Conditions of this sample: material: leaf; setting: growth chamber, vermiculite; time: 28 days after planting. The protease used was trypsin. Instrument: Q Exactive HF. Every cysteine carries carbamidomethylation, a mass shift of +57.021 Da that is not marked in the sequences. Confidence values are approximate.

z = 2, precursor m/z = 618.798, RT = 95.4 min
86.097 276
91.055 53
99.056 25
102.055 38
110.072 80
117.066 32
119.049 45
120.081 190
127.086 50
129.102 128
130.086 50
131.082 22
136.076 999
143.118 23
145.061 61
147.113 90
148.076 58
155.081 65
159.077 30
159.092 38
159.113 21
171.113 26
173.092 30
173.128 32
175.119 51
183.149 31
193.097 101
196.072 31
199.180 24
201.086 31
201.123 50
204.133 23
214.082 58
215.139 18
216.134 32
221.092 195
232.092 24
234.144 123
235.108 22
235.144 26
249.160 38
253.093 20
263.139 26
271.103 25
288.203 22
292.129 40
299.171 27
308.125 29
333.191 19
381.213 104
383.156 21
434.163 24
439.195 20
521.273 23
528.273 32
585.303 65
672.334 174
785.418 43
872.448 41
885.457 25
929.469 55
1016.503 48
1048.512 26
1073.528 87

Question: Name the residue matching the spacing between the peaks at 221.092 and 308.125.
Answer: The match is serine (S): gap 87.033, residue mass 87.032.

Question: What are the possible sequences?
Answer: YGSGSISGFFSK
Confidence in the match: 99%
Alternatives: none close

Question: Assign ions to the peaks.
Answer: 136.08 is immonium Y, 86.10 is immonium L/I, 221.09 is b2, 120.08 is immonium F, 672.33 is y6, 129.10 is y1-H2O, 234.14 is y2, 381.21 is y3, 193.10 is a2, 147.11 is y1, 1073.53 is y11, 585.30 is y5, 145.06 is int(GS), 214.08 is int(SGS-H2O), 929.47 is y9, 201.12 is int(SI), 130.09 is y1-NH3, 1016.50 is y10, 785.42 is y7, 872.45 is y8, 292.13 is int(SGF), 216.13 is y2-H2O, 117.07 is int(GS-CO), 173.13 is int(SI-CO), 308.13 is b3, 232.09 is int(SGS), 434.16 is b5-H2O, 235.11 is int(FS), 439.20 is int(SGFF)

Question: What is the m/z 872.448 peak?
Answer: The ion at m/z 872.448 is y8, corresponding to the last 8 residues (SISGFFSK), charge 1+.

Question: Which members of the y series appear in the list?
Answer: y1, y2, y3, y5, y6, y7, y8, y9, y10 and y11.

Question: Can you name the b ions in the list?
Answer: b2 and b3.

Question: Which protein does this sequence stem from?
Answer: Aspartic proteinase (LOC100776327, I1LAZ3), residues 148 to 159 (not unique: other genes encoding it, 1).